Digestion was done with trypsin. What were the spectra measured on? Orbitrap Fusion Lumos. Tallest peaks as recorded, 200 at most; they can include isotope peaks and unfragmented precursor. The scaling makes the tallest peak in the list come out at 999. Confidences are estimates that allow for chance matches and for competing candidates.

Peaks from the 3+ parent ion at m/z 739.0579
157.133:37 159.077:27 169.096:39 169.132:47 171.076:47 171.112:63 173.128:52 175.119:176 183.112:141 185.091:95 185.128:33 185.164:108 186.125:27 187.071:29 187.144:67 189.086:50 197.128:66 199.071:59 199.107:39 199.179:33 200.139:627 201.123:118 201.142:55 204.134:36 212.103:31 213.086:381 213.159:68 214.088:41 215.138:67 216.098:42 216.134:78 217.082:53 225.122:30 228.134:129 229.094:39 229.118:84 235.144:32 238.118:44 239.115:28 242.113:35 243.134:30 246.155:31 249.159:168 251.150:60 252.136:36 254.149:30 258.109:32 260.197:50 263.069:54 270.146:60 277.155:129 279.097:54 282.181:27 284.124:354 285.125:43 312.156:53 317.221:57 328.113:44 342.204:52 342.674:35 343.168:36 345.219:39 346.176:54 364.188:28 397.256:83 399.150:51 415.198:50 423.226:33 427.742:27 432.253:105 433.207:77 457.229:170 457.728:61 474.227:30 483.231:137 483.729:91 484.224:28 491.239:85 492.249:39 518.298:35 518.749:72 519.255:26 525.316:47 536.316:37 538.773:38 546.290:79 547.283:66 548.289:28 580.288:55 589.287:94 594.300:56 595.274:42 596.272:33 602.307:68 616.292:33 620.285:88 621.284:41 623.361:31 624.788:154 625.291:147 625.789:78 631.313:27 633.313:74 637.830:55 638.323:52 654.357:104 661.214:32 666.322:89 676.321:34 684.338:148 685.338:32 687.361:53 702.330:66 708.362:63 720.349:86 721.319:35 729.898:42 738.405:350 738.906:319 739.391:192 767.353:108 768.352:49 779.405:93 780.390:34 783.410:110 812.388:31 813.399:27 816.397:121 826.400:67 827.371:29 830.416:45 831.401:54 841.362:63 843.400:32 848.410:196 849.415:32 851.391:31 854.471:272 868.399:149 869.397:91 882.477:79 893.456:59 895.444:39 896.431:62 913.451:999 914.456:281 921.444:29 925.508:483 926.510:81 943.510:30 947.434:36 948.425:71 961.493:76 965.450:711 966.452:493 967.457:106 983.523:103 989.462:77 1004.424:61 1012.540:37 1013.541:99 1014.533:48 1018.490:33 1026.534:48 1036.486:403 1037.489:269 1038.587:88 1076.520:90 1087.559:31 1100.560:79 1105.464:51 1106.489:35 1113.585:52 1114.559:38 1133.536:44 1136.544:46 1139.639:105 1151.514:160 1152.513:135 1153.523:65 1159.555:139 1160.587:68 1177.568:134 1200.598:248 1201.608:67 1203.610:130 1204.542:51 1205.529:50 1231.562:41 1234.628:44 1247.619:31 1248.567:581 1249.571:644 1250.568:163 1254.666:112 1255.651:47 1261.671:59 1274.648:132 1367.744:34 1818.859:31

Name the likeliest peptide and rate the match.
KTTGSASSQLDTIASLEQHLK (confidence 99%)

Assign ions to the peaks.
260.197 (y_2), 397.256 (y_3), 427.742 (y_7^2), 525.316 (y_4), 546.290 (b_6), 580.288 (b_12-H2O^2), 589.287 (b_12^2), 616.292 (b_7-NH3), 633.313 (b_7), 654.357 (y_5), 720.349 (b_8), 783.410 (y_14-NH3^2), 848.410 (b_9), 849.415 (b_9 13C), 854.471 (y_7), 925.508 (y_8), 926.510 (y_8 13C), 961.493 (b_10), 1038.587 (y_9), 1076.520 (b_11), 1139.639 (y_10), 1159.555 (b_12-H2O), 1177.568 (b_12), 1254.666 (y_11), 1367.744 (y_12)

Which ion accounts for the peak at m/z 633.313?
m/z 633.313: b_7, the first 7 residues (KTTGSAS), charge 1+.

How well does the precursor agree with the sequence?
Expected m/z 739.0570; deviation +1.2 ppm.